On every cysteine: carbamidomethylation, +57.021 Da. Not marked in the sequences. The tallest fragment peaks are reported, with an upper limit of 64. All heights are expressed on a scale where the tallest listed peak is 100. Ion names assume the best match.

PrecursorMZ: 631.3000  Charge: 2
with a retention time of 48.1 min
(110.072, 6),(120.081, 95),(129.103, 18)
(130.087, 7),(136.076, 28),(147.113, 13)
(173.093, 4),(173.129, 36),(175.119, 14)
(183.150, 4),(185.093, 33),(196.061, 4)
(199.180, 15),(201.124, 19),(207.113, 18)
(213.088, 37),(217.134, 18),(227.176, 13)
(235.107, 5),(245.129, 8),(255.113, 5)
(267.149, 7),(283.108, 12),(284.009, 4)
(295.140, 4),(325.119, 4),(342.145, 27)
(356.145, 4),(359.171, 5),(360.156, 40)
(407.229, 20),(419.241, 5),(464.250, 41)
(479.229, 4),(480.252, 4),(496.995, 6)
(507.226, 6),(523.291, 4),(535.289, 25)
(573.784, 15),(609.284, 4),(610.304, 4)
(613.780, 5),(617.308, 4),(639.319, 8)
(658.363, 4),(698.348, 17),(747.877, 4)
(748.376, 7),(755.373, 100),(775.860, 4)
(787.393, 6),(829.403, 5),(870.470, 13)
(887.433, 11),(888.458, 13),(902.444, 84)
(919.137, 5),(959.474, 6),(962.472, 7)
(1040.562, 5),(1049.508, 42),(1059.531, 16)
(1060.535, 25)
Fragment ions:
120.081: immonium F
129.103: y1-H2O
130.087: y1-NH3
136.076: immonium Y
147.113: y1
185.093: a2
196.061: b2-NH3
207.113: internal-YA-CO
213.088: b2
217.134: internal-PF-CO
235.107: internal-YA
245.129: internal-PF
342.145: b3-H2O
360.156: b3
407.229: y3
464.250: y4
479.229: a4
507.226: b4
535.289: y5
573.784: y10(2+)
698.348: y6
755.373: y7
902.444: y8
1049.508: y9
Shortlist:
- N[Deamidated]PFFGYAGPYK (very high)
Mods: deamidation on N1
Molecular formula: C63H80N12O16
Intensity explained: 68%
Protein: Long-chain fatty acid transport protein 6 (SLC27A6, Q9Y2P4)
Position in protein: 432-442
Neutral mass: 1260.585 Da
Residues the ladder does not order: P9-Y10

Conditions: The sample under study is from Homo sapiens. Protein digestion was performed with trypsin. The spectra were recorded with HCD fragmentation.